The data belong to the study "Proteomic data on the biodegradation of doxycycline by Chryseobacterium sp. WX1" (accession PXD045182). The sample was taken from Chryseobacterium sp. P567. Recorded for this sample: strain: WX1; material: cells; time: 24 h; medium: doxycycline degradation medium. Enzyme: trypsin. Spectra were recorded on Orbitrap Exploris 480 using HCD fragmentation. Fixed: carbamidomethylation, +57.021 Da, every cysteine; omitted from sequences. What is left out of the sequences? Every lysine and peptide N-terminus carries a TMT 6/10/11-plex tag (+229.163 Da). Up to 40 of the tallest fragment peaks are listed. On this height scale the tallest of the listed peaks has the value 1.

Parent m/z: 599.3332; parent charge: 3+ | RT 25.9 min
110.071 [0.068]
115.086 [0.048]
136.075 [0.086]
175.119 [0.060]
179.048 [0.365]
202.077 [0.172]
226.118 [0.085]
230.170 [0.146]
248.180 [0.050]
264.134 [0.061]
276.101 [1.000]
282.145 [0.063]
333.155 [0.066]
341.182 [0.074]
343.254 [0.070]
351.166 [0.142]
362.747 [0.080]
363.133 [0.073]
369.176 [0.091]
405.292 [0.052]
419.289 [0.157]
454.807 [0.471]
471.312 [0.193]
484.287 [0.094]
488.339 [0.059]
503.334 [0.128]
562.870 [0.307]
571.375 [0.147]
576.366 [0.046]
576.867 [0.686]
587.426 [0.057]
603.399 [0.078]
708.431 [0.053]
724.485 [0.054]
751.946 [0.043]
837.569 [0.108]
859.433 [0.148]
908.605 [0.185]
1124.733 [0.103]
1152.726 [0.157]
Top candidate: KHLAPFPPSSPC
Confidence: 0.99
Modified residues: only the fixed ones
Monoisotopic mass: 1794.9857 Da
Mass error: -4.4 ppm
Backbone bonds with an ion: 9 of 11
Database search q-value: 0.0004
Order not shown by the fragments: P7-S9
Peaks accounted for:
y2	276.101
b6^2+	576.867
b4^2+	454.807
y1	179.048
b4	908.605
b6	1152.726
b3^2+	419.289
whole tag	230.170
b5^2+	503.334
b3	837.569
a6	1124.733
internal PPSS	369.176
b2^2+	362.747
y3	363.133
immonium H	110.071
internal PPS	282.145
internal PPS-H2O	264.134
b1	587.426
b2	724.485
b9-H2O^2+	708.431
b10-H2O^2+	751.946